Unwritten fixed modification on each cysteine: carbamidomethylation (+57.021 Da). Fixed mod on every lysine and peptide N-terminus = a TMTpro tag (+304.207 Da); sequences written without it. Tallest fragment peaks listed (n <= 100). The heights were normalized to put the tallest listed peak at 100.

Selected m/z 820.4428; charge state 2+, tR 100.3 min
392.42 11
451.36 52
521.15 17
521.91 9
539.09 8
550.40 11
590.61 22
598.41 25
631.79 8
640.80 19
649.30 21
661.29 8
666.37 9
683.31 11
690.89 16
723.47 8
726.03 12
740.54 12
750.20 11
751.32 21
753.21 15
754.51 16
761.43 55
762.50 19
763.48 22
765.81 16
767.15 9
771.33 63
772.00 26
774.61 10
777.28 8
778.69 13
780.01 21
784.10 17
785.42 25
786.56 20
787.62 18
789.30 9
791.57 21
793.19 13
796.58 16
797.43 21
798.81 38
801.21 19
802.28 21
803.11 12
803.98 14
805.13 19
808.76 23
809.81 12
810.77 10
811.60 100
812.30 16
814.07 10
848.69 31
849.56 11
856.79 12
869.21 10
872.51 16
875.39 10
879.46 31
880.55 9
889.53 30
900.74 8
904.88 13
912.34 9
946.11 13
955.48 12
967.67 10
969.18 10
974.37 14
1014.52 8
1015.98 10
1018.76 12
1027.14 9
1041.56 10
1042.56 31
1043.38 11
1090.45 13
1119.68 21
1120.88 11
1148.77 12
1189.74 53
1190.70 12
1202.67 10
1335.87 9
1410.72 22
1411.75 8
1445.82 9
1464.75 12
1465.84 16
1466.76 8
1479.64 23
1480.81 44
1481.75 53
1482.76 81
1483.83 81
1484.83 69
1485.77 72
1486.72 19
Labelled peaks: 451.36: y1+; 598.41: y2+; 723.47: a4+; 751.32: b4+; 761.43: y3+; 762.50: y3+ isotope; 811.60: precursor-H2O++; 872.51: y4-NH3+; 879.46: b5+; 880.55: b5+ isotope; 889.53: y4+; 1014.52: a6+; 1042.56: b6+; 1043.38: b6+ isotope; 1119.68: y6+
First choice: SETEQYFK
How sure: 99%
Molecular formula: C62[13C]14H116N12[15N]4O23
Error: -2.4 ppm
Matched intensity: 21%
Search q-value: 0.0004
Protein's organism: Homo sapiens
Residues the ladder does not order: S1-E2, T3-E4

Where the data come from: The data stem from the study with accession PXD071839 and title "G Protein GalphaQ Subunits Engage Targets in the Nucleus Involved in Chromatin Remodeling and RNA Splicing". The biological material was derived from Homo sapiens. Experimental condition: strain: HEK293A; material: cells; extract: streptavidin pulldown of biotinylated proteins; multiplexed conditions: Galphaq(Q209L)-TurboID, Galphaq(wild type)-TurboID, TurboID-CaaX control. Proteolysis was carried out with trypsin. Instrument: Orbitrap Fusion (fragmentation by CID). Fragments were measured at unit resolution, so match them within 0.5 m/z.